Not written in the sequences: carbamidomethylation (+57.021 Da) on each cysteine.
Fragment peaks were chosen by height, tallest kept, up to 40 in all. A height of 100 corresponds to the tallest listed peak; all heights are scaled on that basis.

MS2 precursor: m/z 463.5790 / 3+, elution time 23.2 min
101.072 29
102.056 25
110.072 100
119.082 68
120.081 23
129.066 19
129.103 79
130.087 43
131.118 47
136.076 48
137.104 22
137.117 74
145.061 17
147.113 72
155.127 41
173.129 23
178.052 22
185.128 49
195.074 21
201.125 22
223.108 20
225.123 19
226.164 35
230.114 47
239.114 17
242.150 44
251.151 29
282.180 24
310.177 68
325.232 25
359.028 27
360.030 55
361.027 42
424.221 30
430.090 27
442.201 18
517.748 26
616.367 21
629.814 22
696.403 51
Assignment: LQLHESQKDYK
Reliability: 0.90
Formula: C61H97N17O20; Theoretical neutral mass: 1387.7096 Da; Precursor mass error: +4.0 ppm; Matched intensity: 39%; Backbone bonds with an ion: 4 of 10; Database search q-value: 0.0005; Protein match: Src substrate cortactin (CTTN, Q14247); Residues: 256-266; Measured neutral mass: 1387.715 Da; Stretches of unproven order: L1-Q2, H4-D9
Peak labels:
- 101.07: immonium Q
- 102.06: immonium E
- 110.07: immonium H
- 129.10: y1-H2O
- 130.09: y1-NH3
- 136.08: immonium Y
- 147.11: y1
- 225.12: b2-NH3
- 242.15: b2
- 310.18: y2
- 517.75: y8²⁺
- 629.81: y10-NH3²⁺

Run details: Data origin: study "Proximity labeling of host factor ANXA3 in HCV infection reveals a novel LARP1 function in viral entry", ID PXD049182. The study looks for host proteins near annexin A3 (ANXA3) in hepatitis C virus-infected hepatoma cells, using BioID2 proximity labeling with SILAC quantification. ANXA3-BioID2 or BioID2-only cells, HCV-infected or uninfected, were biotin-labeled. SILAC-labeled Huh7.5 cells, biotin labeling, streptavidin pull-down of mixed light/heavy lysates, SDS-PAGE and in-gel trypsin digestion; nanoAcquity C18 60 min gradient, Q Exactive DDA top15 HCD. The sample: organism: Homo sapiens; hepatitis C virus; strain: Huh7.5; material: cell lysate streptavidin pull-down; extract: biotinylated proteins, streptavidin enrichment, in-gel trypsin digest. Proteins were cut into peptides with trypsin. The peptide ions were fragmented by HCD; the mass spectrometer was Q Exactive.